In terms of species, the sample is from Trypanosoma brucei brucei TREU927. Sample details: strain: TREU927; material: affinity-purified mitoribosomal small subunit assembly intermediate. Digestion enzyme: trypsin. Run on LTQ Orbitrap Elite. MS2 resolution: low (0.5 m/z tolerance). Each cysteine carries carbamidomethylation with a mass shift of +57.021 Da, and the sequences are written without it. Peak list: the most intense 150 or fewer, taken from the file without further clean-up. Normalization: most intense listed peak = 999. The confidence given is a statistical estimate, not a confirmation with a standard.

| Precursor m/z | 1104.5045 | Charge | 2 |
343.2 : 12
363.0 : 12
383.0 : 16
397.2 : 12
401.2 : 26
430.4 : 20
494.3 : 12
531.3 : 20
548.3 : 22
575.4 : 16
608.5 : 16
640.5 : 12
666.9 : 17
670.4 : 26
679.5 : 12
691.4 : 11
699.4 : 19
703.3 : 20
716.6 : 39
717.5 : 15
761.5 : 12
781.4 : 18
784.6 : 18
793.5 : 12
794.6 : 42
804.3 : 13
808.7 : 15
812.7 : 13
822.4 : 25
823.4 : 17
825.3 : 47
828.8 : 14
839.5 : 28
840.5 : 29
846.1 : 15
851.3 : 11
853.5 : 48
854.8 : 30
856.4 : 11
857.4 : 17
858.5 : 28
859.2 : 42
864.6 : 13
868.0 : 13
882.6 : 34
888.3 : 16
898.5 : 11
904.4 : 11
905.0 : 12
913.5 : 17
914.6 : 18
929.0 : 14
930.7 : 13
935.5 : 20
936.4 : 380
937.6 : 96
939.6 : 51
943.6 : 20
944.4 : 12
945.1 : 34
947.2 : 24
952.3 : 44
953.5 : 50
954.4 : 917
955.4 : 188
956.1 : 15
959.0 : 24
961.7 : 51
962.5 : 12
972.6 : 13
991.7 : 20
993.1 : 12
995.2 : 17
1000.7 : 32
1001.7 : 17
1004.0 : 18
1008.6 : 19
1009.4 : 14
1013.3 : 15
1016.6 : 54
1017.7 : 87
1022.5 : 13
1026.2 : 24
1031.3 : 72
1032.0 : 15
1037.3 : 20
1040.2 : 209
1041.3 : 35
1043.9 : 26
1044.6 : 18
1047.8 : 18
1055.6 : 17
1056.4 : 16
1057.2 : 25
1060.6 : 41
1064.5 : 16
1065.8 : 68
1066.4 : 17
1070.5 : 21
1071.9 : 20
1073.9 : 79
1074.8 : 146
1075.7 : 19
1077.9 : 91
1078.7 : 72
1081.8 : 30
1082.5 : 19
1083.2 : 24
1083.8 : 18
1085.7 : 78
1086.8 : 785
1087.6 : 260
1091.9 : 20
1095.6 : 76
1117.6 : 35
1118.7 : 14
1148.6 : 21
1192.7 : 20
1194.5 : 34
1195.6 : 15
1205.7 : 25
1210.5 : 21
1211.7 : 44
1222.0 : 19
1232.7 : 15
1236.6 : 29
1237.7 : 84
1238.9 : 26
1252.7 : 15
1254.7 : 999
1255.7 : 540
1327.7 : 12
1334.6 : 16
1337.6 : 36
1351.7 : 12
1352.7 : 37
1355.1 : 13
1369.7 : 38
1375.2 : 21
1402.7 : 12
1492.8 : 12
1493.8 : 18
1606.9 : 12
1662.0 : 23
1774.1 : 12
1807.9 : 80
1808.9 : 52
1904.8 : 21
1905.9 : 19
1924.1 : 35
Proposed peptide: ERDFYQDHTYHNQWLR
Confidence in the match: confident, 99%
Elemental formula: C99H134N30O29
Calculated mass: 2206.9933 Da
Error: +0.5 ppm
Share of listed intensity explained: 52%
Bond coverage: 10 of 15
Source protein: KOW domain-containing protein (Tb03.30P12.320, Q57ZE0)
Location: 101-116
Peak identities: 401.2 [b3], 548.3 [b4], 716.6 [y5], 717.5 [y5 iso1], 822.4 [b6-NH3], 839.5 [b6], 853.5 [y6], 936.4 [b7-H2O], 937.6 [b7-H2O iso1], 954.4 [b7], 955.4 [b7 iso1], 1016.6 [y7], 1017.7 [b15 2+], 1040.2 [y15 2+], 1095.6 [precursor-H2O 2+], 1117.6 [y8], 1118.7 [y8 iso1], 1192.7 [b9], 1236.6 [y9-H2O], 1237.7 [y9-NH3], 1238.9 [y9-NH3 iso1], 1254.7 [y9], 1255.7 [y9 iso1], 1337.6 [b10-H2O], 1352.7 [y10-NH3], 1369.7 [y10], 1807.9 [y13], 1808.9 [y13 iso1], 1904.8 [y14-H2O]